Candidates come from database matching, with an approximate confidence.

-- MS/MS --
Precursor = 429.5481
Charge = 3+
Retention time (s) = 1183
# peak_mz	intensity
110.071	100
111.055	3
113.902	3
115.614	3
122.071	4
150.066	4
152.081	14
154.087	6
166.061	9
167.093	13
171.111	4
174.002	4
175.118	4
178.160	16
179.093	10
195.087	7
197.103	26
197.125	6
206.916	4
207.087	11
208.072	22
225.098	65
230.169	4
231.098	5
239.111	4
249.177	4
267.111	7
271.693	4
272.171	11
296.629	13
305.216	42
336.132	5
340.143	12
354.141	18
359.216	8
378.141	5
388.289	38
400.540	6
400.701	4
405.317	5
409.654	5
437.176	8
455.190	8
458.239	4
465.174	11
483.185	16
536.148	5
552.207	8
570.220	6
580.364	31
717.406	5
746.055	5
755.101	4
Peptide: SHEESHK(tmtpro)E, secure, 98%
Chemical formula: C47[13C]7H84N14[15N]2O20
Precursor error: +0.1 ppm
Intensity explained: 57%
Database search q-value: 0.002
From protein: Protein S100-A8 (S100A8, P05109)
Position in protein: 86-93
Organism: Homo sapiens
Assigned peaks: [(110.071, "imm(H)"), (197.103, "a2"), (207.087, "b2-H2O"), (225.098, "b2"), (267.111, "internal HE"), (305.216, "cleaved tag"), (336.132, "b3-H2O"), (354.141, "b3"), (359.216, "y3++"), (400.540, "y7+++"), (455.190, "a4"), (465.174, "b4-H2O"), (483.185, "b4"), (552.207, "b5-H2O"), (570.220, "b5"), (580.364, "y2")]

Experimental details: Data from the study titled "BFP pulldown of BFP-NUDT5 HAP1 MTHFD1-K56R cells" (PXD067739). Sample origin: Homo sapiens. Sample details: strain: HAP1; material: cells; genotype: MTHFD1 K56R; extract: BFP pulldown. Proteins were cut into peptides with trypsin. Acquired on Orbitrap Fusion Lumos with HCD.